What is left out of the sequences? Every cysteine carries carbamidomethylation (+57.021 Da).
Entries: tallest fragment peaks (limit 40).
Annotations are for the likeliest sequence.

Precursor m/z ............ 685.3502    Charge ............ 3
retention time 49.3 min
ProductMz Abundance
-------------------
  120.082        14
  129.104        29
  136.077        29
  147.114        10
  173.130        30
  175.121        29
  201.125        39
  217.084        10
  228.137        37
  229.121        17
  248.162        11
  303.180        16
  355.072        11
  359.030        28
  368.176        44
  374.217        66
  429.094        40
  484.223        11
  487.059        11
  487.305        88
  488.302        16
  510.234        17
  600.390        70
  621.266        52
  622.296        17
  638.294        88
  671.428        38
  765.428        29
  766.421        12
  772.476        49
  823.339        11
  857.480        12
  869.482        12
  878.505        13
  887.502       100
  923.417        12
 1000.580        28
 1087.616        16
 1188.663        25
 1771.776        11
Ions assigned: 175.12: y(1) +R; 303.18: y(2) +Q; 374.22: y(3) +A; 487.31: y(4) +L; 600.39: y(5) +I; 671.43: y(6) +A; 772.48: y(7) +T; 887.50: y(8) +D; 1000.58: y(9) +L; 1087.62: y(10) +S; 1188.66: y(11) +T; 622.30: b(6); 484.22: b(9)(2+) +PM(ox)T; 869.48: y(8)-H2O; 173.13: int SL-CO; 201.13: int SL; 217.08: int DT; 229.12: int LD
Candidate sequences:
1) LGHDAQPM(ox)TSLDTAILAQR | moderate
2) LGH(ox)DAQPMTSLDTAILAQR | very weak
Too few site-determining ions to place the modification firmly.
Protein: Serine/threonine-protein kinase 40 (STK40, Q8N2I9); Protein positions: 413-431; Organism: Homo sapiens

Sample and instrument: In terms of species, the sample is from Homo sapiens. Protein cleavage by trypsin. Fragmentation = HCD.